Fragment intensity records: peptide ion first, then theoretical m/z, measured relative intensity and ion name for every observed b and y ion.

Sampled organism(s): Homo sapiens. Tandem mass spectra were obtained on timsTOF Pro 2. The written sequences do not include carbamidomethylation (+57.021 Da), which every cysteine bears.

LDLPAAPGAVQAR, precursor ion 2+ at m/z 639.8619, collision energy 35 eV
342.202 44 b3
374.215 33 y3
439.255 49 b4
473.283 51 y4
510.292 45 b5
544.320 49 y5
581.329 51 b6
601.342 61 y6
678.382 55 b7
698.394 100 y7
769.432 53 y8
840.469 42 y9
937.521 65 y10

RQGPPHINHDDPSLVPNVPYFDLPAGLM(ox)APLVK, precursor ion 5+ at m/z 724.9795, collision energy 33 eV
393.722 51 b7++
456.318 48 y4
506.797 100 y10++
527.355 18 y5
576.786 40 b10++
634.300 64 b11++
673.353 65 b6
674.391 85 y6
726.342 56 b13++
782.884 68 b14++
786.437 32 b7
824.444 53 y15++
832.419 51 b15++
844.496 35 y8
873.979 39 y16++
915.533 43 y9
937.966 77 b17++
979.526 34 y18++
987.501 57 b18++
1012.586 68 y10
1125.670 32 y11
1267.593 34 b11
1418.223 26 y26++

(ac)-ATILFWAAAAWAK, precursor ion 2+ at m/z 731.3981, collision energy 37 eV
328.187 77 b3
441.271 100 b4
588.339 61 b5
1021.525 69 y9
1134.609 59 y10

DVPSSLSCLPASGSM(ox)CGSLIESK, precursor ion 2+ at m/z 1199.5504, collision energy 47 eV
234.145 79 y2
476.271 72 y4
589.356 91 y5
599.304 100 b6
686.336 63 b7
959.450 43 b9
1040.475 60 y9
1056.503 89 b10
1184.529 74 y11
1214.572 68 b12
1271.561 35 y12
1439.651 48 y14

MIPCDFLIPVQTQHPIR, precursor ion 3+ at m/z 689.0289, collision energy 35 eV
385.256 79 y3
502.215 54 b4
522.315 68 y4
538.304 100 y9++
594.846 69 y10++
650.373 36 y5
751.421 56 y6
764.311 54 b6
782.436 79 y13++
862.451 64 y14++
879.480 32 y7
910.977 83 y15++
1075.601 51 y9
1188.685 36 y10